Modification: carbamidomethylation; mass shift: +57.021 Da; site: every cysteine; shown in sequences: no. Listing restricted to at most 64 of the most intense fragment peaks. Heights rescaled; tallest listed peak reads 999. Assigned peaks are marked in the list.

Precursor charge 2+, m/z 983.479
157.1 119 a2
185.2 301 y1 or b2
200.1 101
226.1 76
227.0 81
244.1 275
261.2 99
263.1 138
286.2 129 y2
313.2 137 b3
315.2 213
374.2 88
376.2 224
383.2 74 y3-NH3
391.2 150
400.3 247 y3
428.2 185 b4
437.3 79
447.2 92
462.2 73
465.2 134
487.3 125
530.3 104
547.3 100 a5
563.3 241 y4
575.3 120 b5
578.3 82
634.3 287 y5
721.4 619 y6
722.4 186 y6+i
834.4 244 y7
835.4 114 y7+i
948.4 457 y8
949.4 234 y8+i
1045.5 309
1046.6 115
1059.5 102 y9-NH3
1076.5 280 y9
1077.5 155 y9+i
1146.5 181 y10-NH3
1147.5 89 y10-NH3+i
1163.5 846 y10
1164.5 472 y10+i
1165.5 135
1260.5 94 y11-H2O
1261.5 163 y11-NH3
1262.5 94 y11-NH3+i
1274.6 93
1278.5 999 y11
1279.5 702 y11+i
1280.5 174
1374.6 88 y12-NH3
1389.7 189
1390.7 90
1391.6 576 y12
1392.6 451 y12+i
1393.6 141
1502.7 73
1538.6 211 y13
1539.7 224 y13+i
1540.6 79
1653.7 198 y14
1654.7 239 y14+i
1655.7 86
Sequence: LAQDFLDSQNLSAYNTR[+10.0083] (secure)
Monoisotopic mass: 1964.9467 Da
Intensity explained: 73%
Bond coverage: 13 of 16
From protein: Dipeptidyl peptidase 3 (DPP3, Q9NY33)
Measured neutral mass: 1964.943 Da
Order not fixed by the main ion series: L1-Q3, T16-R17

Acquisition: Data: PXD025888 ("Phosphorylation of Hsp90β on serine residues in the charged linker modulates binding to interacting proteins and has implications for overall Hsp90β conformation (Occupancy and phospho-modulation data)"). Source organism: Homo sapiens. Acquisition instrument: Orbitrap Fusion. Fragment masses are of low resolution, good to about 0.5 m/z.